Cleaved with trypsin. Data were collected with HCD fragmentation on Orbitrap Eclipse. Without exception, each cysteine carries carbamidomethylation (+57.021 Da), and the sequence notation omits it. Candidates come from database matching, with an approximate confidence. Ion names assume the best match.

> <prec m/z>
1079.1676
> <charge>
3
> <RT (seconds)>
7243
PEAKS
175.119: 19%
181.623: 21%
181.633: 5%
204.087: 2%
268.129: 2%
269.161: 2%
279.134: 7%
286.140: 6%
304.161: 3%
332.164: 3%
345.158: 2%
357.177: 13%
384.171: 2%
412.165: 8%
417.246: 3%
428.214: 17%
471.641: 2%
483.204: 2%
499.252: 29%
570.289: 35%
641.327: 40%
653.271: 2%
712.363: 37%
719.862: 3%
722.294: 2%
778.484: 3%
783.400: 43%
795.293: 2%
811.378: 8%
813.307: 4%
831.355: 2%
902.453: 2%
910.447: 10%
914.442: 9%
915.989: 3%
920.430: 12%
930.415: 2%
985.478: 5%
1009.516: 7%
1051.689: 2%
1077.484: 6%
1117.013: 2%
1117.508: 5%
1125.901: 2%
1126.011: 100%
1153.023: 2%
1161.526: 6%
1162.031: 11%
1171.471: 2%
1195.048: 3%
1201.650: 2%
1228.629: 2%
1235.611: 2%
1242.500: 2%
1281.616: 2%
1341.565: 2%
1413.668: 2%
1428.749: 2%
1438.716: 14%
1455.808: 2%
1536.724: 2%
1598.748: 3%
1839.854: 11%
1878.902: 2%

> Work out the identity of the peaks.
y1 at 175.119, b3-H2O at 268.129, b3 at 286.140, y2 at 304.161, AAAM internal at 345.158, b4 at 357.177, PPGC internal at 412.165, y3 at 417.246, b5 at 428.214, b6 at 499.252, b7 at 570.289, b8 at 641.327, b9 at 712.363, y12^2 at 719.862, b10 at 783.400, y6 at 811.378, y7 at 910.447, b11 at 914.442, y16^2 at 920.430, b12 at 985.478, y8 at 1009.516, y19^2 at 1077.484, y20-H2O^2 at 1117.013, y20-H2O^2 iso1 at 1117.508, y20^2 at 1126.011, y21-NH3^2 at 1153.023, y21^2 at 1161.526, y21^2 iso1 at 1162.031, y12 at 1438.716, y13 at 1598.748, y16 at 1839.854

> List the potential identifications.
- (+42.01)-ATAAAAAAAAMAPPGCPGSCPNFAVVCSFLER [0.99]

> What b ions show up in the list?
b3, b4, b5, b6, b7, b8, b9, b10, b11 and b12.

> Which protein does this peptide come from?
Remodeling and spacing factor 1 (A0A8C2LNM1), residues 2 to 33 (not unique: other genes encoding it, 1).

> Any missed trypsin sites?
No, none.